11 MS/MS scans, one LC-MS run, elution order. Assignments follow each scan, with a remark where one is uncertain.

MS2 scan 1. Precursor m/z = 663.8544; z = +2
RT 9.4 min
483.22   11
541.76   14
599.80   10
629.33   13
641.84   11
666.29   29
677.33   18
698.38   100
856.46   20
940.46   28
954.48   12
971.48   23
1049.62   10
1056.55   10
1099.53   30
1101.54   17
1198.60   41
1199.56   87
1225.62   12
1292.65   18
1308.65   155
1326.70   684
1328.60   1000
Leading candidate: KVQDSAPVETPR
Posterior probability: 90%
Other possibilities: none
Taxon: Homo sapiens; Neutral mass: 1325.694 Da
Marked peaks:
483.22   11 [none]
541.76   14 [y10-NH3 2+]
599.80   10 [y11 2+]
629.33   13 [b6]
641.84   11 [none]
666.29   29 [none]
677.33   18 [none]
698.38   100 [y6]
856.46   20 [y8]
940.46   28 [none]
954.48   12 [b9]
971.48   23 [y9]
1049.62   10 [none]
1056.55   10 [none]
1099.53   30 [y10]
1101.54   17 [none]
1198.60   41 [y11]
1199.56   87 [none]
1225.62   12 [none]
1292.65   18 [none]
1308.65   155 [none]
1326.70   684 [precursor]
1328.60   1000 [none]

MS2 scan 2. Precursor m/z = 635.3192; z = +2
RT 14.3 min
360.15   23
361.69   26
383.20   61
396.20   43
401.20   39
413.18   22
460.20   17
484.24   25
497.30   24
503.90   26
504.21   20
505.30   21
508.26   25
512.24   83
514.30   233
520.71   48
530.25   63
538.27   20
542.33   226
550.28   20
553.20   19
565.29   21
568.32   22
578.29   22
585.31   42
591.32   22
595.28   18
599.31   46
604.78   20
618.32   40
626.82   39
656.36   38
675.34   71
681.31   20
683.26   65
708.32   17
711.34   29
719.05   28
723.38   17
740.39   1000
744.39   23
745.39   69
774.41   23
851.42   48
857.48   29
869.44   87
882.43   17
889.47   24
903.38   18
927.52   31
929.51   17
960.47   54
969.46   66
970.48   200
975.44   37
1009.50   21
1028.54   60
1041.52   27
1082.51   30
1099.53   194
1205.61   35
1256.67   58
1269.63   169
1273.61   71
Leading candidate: AVETEPEPELR
Posterior probability: 99%
Other possibilities: none
Taxon: Homo sapiens; Neutral mass: 1268.624 Da
Marked peaks:
360.15   23 [none]
361.69   26 [y6-H2O 2+]
383.20   61 [b4-H2O]
396.20   43 [none]
401.20   39 [b4]
413.18   22 [none]
460.20   17 [none]
484.24   25 [none]
497.30   24 [none]
503.90   26 [none]
504.21   20 [none]
505.30   21 [none]
508.26   25 [none]
512.24   83 [b5-H2O]
514.30   233 [y4]
520.71   48 [none]
530.25   63 [b5]
538.27   20 [none]
542.33   226 [none]
550.28   20 [none]
553.20   19 [none]
565.29   21 [none]
568.32   22 [none]
578.29   22 [none]
585.31   42 [none]
591.32   22 [none]
595.28   18 [none]
599.31   46 [none]
604.78   20 [none]
618.32   40 [none]
626.82   39 [none]
656.36   38 [none]
675.34   71 [none]
681.31   20 [none]
683.26   65 [none]
708.32   17 [none]
711.34   29 [none]
719.05   28 [none]
723.38   17 [y6-NH3]
740.39   1000 [y6]
744.39   23 [none]
745.39   69 [none]
774.41   23 [none]
851.42   48 [y7-H2O]
857.48   29 [none]
869.44   87 [y7]
882.43   17 [none]
889.47   24 [none]
903.38   18 [none]
927.52   31 [none]
929.51   17 [none]
960.47   54 [none]
969.46   66 [none]
970.48   200 [y8]
975.44   37 [none]
1009.50   21 [none]
1028.54   60 [none]
1041.52   27 [none]
1082.51   30 [y9-NH3]
1099.53   194 [y9]
1205.61   35 [none]
1256.67   58 [none]
1269.63   169 [precursor]
1273.61   71 [none]

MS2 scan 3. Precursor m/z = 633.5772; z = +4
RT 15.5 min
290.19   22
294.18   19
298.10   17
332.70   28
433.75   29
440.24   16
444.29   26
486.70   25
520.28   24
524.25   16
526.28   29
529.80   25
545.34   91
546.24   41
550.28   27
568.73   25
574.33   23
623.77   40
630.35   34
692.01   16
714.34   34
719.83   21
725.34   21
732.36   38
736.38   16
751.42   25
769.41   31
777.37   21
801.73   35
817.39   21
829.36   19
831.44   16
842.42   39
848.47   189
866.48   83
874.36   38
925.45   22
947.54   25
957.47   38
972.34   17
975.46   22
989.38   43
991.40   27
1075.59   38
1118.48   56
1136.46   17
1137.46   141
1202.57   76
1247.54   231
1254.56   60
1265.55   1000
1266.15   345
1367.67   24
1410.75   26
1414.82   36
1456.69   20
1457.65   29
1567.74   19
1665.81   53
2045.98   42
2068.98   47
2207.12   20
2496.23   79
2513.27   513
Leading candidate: KPVDEYKDC[+57.0215]HLAQVPS[-18.0106]HTVVAR
Posterior probability: 75%
Other possibilities: another sequence or form (confidence 25%)
Neutral mass: 2530.280 Da
Marked peaks:
290.19   22 [none]
294.18   19 [none]
298.10   17 [none]
332.70   28 [y6-H2O 2+]
433.75   29 [none]
440.24   16 [none]
444.29   26 [y4]
486.70   25 [none]
520.28   24 [none]
524.25   16 [none]
526.28   29 [none]
529.80   25 [y10-NH3 2+]
545.34   91 [y5]
546.24   41 [none]
550.28   27 [none]
568.73   25 [none]
574.33   23 [none]
623.77   40 [none]
630.35   34 [none]
692.01   16 [none]
714.34   34 [b6-H2O]
719.83   21 [b12-H2O 2+]
725.34   21 [none]
732.36   38 [b6]
736.38   16 [none]
751.42   25 [y7]
769.41   31 [none]
777.37   21 [none]
801.73   35 [y21 3+]
817.39   21 [none]
829.36   19 [none]
831.44   16 [y8-NH3]
842.42   39 [b14 2+]
848.47   189 [y8]
866.48   83 [none]
874.36   38 [none]
925.45   22 [b16 2+]
947.54   25 [y9]
957.47   38 [b8-H2O]
972.34   17 [none]
975.46   22 [none]
989.38   43 [none]
991.40   27 [none]
1075.59   38 [y10]
1118.48   56 [b9-NH3]
1136.46   17 [none]
1137.46   141 [none]
1202.57   76 [none]
1247.54   231 [none]
1254.56   60 [b10-H2O]
1265.55   1000 [none]
1266.15   345 [precursor 2+]
1367.67   24 [none]
1410.75   26 [none]
1414.82   36 [none]
1456.69   20 [b12]
1457.65   29 [none]
1567.74   19 [b13-NH3]
1665.81   53 [b14-H2O]
2045.98   42 [none]
2068.98   47 [none]
2207.12   20 [none]
2496.23   79 [none]
2513.27   513 [none]

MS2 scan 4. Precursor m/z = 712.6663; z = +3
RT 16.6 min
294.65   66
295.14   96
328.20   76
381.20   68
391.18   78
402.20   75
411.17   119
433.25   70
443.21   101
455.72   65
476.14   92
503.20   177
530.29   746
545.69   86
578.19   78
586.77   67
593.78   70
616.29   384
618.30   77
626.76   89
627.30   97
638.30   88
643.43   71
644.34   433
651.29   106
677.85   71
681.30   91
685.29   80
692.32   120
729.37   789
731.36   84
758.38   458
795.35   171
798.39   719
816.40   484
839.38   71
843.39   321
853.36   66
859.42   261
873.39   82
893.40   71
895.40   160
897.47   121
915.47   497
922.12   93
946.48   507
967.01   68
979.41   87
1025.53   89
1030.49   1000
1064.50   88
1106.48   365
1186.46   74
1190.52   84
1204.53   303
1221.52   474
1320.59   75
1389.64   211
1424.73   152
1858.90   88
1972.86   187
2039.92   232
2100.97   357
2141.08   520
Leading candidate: [+57.0215]-C[+57.0215]REILSVDC[+57.0215]STNNPSQAK
Posterior probability: 65%
Other possibilities: C[+57.0215]RE[+57.0215]ILSVDC[+57.0215]STNNPSQAK (confidence 5%); another sequence or form (confidence 30%)
Neutral mass: 2134.977 Da
Marked peaks for the leading candidate:
294.65   66 [none]
295.14   96 [none]
328.20   76 [y3-H2O]
381.20   68 [none]
391.18   78 [none]
402.20   75 [none]
411.17   119 [none]
433.25   70 [none]
443.21   101 [none]
455.72   65 [none]
476.14   92 [none]
503.20   177 [b3]
530.29   746 [y5]
545.69   86 [none]
578.19   78 [none]
586.77   67 [b9-H2O 2+]
593.78   70 [none]
616.29   384 [b4]
618.30   77 [none]
626.76   89 [none]
627.30   97 [none]
638.30   88 [none]
643.43   71 [none]
644.34   433 [y6]
651.29   106 [none]
677.85   71 [none]
681.30   91 [b11-NH3 2+]
685.29   80 [none]
692.32   120 [none]
729.37   789 [b5]
731.36   84 [none]
758.38   458 [y7]
795.35   171 [b13-NH3 2+]
798.39   719 [b6-H2O]
816.40   484 [b6]
839.38   71 [none]
843.39   321 [none]
853.36   66 [none]
859.42   261 [y8]
873.39   82 [y16-NH3 2+]
893.40   71 [none]
895.40   160 [none]
897.47   121 [b7-H2O]
915.47   497 [b7]
922.12   93 [none]
946.48   507 [y9]
967.01   68 [none]
979.41   87 [none]
1025.53   89 [none]
1030.49   1000 [b8]
1064.50   88 [none]
1106.48   365 [y10]
1186.46   74 [none]
1190.52   84 [b9]
1204.53   303 [none]
1221.52   474 [y11]
1320.59   75 [y12]
1389.64   211 [none]
1424.73   152 [none]
1858.90   88 [none]
1972.86   187 [b17-NH3]
2039.92   232 [none]
2100.97   357 [none]
2141.08   520 [none]

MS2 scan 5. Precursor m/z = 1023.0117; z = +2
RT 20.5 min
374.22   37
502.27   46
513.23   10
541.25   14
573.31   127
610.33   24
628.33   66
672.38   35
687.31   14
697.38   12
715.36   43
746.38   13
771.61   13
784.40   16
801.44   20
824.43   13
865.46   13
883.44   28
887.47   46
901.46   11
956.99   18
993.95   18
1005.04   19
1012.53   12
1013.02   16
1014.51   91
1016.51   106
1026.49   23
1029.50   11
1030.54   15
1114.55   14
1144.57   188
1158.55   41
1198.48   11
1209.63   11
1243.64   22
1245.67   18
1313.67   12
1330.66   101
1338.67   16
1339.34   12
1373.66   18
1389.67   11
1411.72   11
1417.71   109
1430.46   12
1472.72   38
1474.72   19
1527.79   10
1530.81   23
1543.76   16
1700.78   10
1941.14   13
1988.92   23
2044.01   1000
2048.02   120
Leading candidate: [+27.9949]-TAKDALSSVQESQVAQQAR
Posterior probability: 40%
Other possibilities: TAK[+27.9949]DALSSVQESQVAQQAR (confidence 40%); another sequence or form (confidence 20%)
Neutral mass: 2044.009 Da
Marked peaks for the leading candidate:
374.22   37 [y3]
502.27   46 [y4]
513.23   10 [none]
541.25   14 [none]
573.31   127 [y5]
610.33   24 [none]
628.33   66 [b6]
672.38   35 [y6]
687.31   14 [none]
697.38   12 [none]
715.36   43 [b7]
746.38   13 [none]
771.61   13 [none]
784.40   16 [b8-H2O]
801.44   20 [none]
824.43   13 [none]
865.46   13 [none]
883.44   28 [b9-H2O]
887.47   46 [y8]
901.46   11 [b9]
956.99   18 [none]
993.95   18 [none]
1005.04   19 [none]
1012.53   12 [none]
1013.02   16 [none]
1014.51   91 [precursor-NH3 2+]
1016.51   106 [y9]
1026.49   23 [none]
1029.50   11 [b10]
1030.54   15 [none]
1114.55   14 [none]
1144.57   188 [y10]
1158.55   41 [b11]
1198.48   11 [none]
1209.63   11 [none]
1243.64   22 [y11]
1245.67   18 [none]
1313.67   12 [y12-NH3]
1330.66   101 [y12]
1338.67   16 [none]
1339.34   12 [none]
1373.66   18 [b13]
1389.67   11 [none]
1411.72   11 [none]
1417.71   109 [y13]
1430.46   12 [none]
1472.72   38 [b14]
1474.72   19 [none]
1527.79   10 [none]
1530.81   23 [y14]
1543.76   16 [b15]
1700.78   10 [none]
1941.14   13 [none]
1988.92   23 [none]
2044.01   1000 [none]
2048.02   120 [none]

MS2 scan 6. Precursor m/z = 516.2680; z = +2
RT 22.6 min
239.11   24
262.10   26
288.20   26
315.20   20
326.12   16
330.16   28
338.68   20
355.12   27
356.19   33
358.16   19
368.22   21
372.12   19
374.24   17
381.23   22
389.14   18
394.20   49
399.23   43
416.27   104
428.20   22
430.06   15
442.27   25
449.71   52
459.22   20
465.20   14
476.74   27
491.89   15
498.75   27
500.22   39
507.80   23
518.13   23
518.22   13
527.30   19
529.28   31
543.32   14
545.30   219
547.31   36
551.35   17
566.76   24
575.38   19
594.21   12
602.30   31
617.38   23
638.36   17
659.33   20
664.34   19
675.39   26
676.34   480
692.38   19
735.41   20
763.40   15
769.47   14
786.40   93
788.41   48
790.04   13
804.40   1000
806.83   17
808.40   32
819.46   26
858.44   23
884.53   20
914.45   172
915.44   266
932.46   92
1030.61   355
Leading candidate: VQQMEQLR
Posterior probability: 99%
Other possibilities: none
Taxon: Homo sapiens; Neutral mass: 1030.521 Da
Marked peaks:
239.11   24 [none]
262.10   26 [none]
288.20   26 [y2]
315.20   20 [none]
326.12   16 [none]
330.16   28 [y5-NH3 2+]
338.68   20 [y5 2+]
355.12   27 [none]
356.19   33 [b3]
358.16   19 [none]
368.22   21 [none]
372.12   19 [none]
374.24   17 [none]
381.23   22 [none]
389.14   18 [none]
394.20   49 [none]
399.23   43 [y3-NH3]
416.27   104 [y3]
428.20   22 [none]
430.06   15 [none]
442.27   25 [none]
449.71   52 [none]
459.22   20 [none]
465.20   14 [none]
476.74   27 [none]
491.89   15 [none]
498.75   27 [none]
500.22   39 [none]
507.80   23 [none]
518.13   23 [none]
518.22   13 [none]
527.30   19 [y4-H2O]
529.28   31 [none]
543.32   14 [none]
545.30   219 [y4]
547.31   36 [none]
551.35   17 [none]
566.76   24 [none]
575.38   19 [none]
594.21   12 [none]
602.30   31 [none]
617.38   23 [none]
638.36   17 [none]
659.33   20 [none]
664.34   19 [none]
675.39   26 [none]
676.34   480 [y5]
692.38   19 [none]
735.41   20 [none]
763.40   15 [none]
769.47   14 [none]
786.40   93 [y6-H2O]
788.41   48 [none]
790.04   13 [none]
804.40   1000 [y6]
806.83   17 [none]
808.40   32 [none]
819.46   26 [none]
858.44   23 [none]
884.53   20 [none]
914.45   172 [y7-H2O]
915.44   266 [y7-NH3]
932.46   92 [y7]
1030.61   355 [none]

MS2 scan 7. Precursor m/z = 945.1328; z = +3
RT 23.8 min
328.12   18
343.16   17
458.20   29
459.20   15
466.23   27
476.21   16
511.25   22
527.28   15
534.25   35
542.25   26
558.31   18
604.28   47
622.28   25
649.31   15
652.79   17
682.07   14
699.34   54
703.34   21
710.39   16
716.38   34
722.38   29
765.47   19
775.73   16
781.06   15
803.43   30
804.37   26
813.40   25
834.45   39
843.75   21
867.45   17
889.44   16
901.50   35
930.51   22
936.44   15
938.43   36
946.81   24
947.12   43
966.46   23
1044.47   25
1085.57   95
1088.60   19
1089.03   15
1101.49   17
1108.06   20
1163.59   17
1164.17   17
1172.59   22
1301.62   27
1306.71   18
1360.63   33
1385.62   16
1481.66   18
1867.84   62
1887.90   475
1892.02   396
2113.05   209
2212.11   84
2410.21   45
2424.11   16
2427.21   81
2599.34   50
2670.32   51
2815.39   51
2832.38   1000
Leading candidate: unassigned
Neutral mass: 2832.377 Da

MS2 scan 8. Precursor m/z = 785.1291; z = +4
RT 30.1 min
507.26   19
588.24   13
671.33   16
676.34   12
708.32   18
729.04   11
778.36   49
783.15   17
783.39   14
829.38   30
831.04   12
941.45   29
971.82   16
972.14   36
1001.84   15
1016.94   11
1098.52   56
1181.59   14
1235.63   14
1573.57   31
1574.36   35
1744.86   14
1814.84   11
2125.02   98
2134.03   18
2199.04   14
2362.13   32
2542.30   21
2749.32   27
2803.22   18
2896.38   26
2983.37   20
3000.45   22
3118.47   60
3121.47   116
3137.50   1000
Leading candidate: HSTIFENLAN[+0.9840]KADRDQYELLC[+57.0215]LDNTR
Posterior probability: 85%
Other possibilities: another sequence or form (confidence 15%)
Taxon: Homo sapiens; Neutral mass: 3136.487 Da
Marked peaks:
507.26   19 [b9 2+]
588.24   13 [none]
671.33   16 [none]
676.34   12 [none]
708.32   18 [none]
729.04   11 [none]
778.36   49 [y6]
783.15   17 [none]
783.39   14 [none]
829.38   30 [b7]
831.04   12 [none]
941.45   29 [y15 2+]
971.82   16 [y24 3+]
972.14   36 [none]
1001.84   15 [none]
1016.94   11 [none]
1098.52   56 [y18 2+]
1181.59   14 [none]
1235.63   14 [none]
1573.57   31 [none]
1574.36   35 [none]
1744.86   14 [none]
1814.84   11 [none]
2125.02   98 [y17]
2134.03   18 [b18]
2199.04   14 [none]
2362.13   32 [none]
2542.30   21 [none]
2749.32   27 [none]
2803.22   18 [none]
2896.38   26 [y24-NH3]
2983.37   20 [y25-NH3]
3000.45   22 [y25]
3118.47   60 [none]
3121.47   116 [none]
3137.50   1000 [none]

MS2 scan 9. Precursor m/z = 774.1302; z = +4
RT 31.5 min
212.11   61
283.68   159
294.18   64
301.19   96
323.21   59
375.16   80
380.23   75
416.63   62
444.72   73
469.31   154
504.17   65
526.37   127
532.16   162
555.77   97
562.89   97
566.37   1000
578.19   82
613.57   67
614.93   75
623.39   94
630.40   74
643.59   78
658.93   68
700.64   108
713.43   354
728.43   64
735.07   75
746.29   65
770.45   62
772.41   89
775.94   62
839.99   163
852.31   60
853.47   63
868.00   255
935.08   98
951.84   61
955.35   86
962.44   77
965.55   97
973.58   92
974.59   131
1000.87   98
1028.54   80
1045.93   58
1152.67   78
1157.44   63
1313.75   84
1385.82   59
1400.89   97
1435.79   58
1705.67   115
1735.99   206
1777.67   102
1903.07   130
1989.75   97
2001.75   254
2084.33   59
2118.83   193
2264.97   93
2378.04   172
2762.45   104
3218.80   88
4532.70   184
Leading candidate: none found
Neutral mass: 3092.492 Da

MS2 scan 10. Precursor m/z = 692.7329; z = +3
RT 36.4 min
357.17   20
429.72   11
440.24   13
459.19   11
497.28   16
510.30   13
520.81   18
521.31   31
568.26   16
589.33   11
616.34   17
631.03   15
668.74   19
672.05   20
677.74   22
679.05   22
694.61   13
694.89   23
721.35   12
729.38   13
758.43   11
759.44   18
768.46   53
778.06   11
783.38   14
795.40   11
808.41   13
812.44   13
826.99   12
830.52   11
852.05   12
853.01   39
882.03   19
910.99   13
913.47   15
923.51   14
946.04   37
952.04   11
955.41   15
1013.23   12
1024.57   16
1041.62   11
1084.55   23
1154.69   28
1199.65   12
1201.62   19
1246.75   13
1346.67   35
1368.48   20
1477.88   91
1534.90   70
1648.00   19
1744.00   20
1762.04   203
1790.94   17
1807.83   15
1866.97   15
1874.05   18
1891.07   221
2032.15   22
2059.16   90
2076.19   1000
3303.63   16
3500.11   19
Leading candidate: K[+57.0215]EGGLGPLNIPLLADVTRR
Posterior probability: 30%
Other possibilities: [+57.0215]-KEGGLGPLNIPLLADVTRR (confidence 10%); another sequence or form (confidence 60%)
Neutral mass: 2075.177 Da
Marked peaks for the leading candidate:
357.17   20 [EGGL internal]
429.72   11 [none]
440.24   13 [none]
459.19   11 [none]
497.28   16 [none]
510.30   13 [none]
520.81   18 [y9 2+]
521.31   31 [none]
568.26   16 [none]
589.33   11 [none]
616.34   17 [none]
631.03   15 [y18 3+]
668.74   19 [none]
672.05   20 [none]
677.74   22 [none]
679.05   22 [none]
694.61   13 [none]
694.89   23 [none]
721.35   12 [none]
729.38   13 [none]
758.43   11 [none]
759.44   18 [y14-NH3 2+]
768.46   53 [none]
778.06   11 [none]
783.38   14 [none]
795.40   11 [none]
808.41   13 [none]
812.44   13 [none]
826.99   12 [none]
830.52   11 [none]
852.05   12 [none]
853.01   39 [y16 2+]
882.03   19 [none]
910.99   13 [none]
913.47   15 [none]
923.51   14 [b9]
946.04   37 [y18 2+]
952.04   11 [none]
955.41   15 [none]
1013.23   12 [none]
1024.57   16 [none]
1041.62   11 [none]
1084.55   23 [none]
1154.69   28 [none]
1199.65   12 [none]
1201.62   19 [none]
1246.75   13 [none]
1346.67   35 [none]
1368.48   20 [none]
1477.88   91 [y13]
1534.90   70 [y14]
1648.00   19 [y15]
1744.00   20 [y17-H2O]
1762.04   203 [y17]
1790.94   17 [none]
1807.83   15 [none]
1866.97   15 [none]
1874.05   18 [y18-NH3]
1891.07   221 [y18]
2032.15   22 [none]
2059.16   90 [none]
2076.19   1000 [precursor]
3303.63   16 [none]
3500.11   19 [none]

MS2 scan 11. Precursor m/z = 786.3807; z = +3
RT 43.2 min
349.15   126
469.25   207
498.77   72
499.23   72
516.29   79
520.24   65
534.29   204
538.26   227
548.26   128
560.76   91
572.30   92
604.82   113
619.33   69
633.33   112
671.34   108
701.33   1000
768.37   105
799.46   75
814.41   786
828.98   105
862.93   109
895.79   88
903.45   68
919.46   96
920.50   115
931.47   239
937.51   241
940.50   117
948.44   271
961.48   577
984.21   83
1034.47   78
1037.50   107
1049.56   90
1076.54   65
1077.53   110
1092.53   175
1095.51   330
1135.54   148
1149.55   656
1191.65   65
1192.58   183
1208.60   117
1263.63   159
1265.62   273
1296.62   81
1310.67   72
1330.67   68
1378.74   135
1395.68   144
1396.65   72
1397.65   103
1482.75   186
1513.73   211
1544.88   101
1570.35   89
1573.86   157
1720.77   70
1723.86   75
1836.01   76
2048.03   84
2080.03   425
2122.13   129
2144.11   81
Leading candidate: NYAEAK[+57.0215]DVFLGMFLYEYAR
Posterior probability: 35%
Other possibilities: NYAEAKD[+57.0215]VFLGMFLYEYAR (confidence 20%); NYAE[+57.0215]AKDVFLGMFLYEYAR (confidence 20%); another sequence or form (confidence 25%)
Neutral mass: 2356.120 Da
Marked peaks for the leading candidate:
349.15   126 [b3]
469.25   207 [none]
498.77   72 [none]
499.23   72 [none]
516.29   79 [none]
520.24   65 [y4-H2O]
534.29   204 [none]
538.26   227 [y4]
548.26   128 [b9 2+]
560.76   91 [none]
572.30   92 [none]
604.82   113 [none]
619.33   69 [none]
633.33   112 [none]
671.34   108 [none]
701.33   1000 [y5]
768.37   105 [none]
799.46   75 [none]
814.41   786 [y6]
828.98   105 [none]
862.93   109 [none]
895.79   88 [none]
903.45   68 [none]
919.46   96 [none]
920.50   115 [none]
931.47   239 [y15-H2O 2+]
937.51   241 [none]
940.50   117 [none]
948.44   271 [b8]
961.48   577 [y7]
984.21   83 [none]
1034.47   78 [none]
1037.50   107 [none]
1049.56   90 [none]
1076.54   65 [none]
1077.53   110 [none]
1092.53   175 [y8]
1095.51   330 [b9]
1135.54   148 [none]
1149.55   656 [y9]
1191.65   65 [none]
1192.58   183 [none]
1208.60   117 [b10]
1263.63   159 [none]
1265.62   273 [b11]
1296.62   81 [none]
1310.67   72 [none]
1330.67   68 [none]
1378.74   135 [none]
1395.68   144 [none]
1396.65   72 [b12]
1397.65   103 [b12 iso1]
1482.75   186 [none]
1513.73   211 [none]
1544.88   101 [none]
1570.35   89 [none]
1573.86   157 [none]
1720.77   70 [none]
1723.86   75 [none]
1836.01   76 [none]
2048.03   84 [none]
2080.03   425 [y17]
2122.13   129 [none]
2144.11   81 [none]

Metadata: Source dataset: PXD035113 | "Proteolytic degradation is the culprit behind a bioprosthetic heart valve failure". The sample under study is from Homo sapiens. Digestion enzyme: trypsin. What were the spectra measured on? maXis.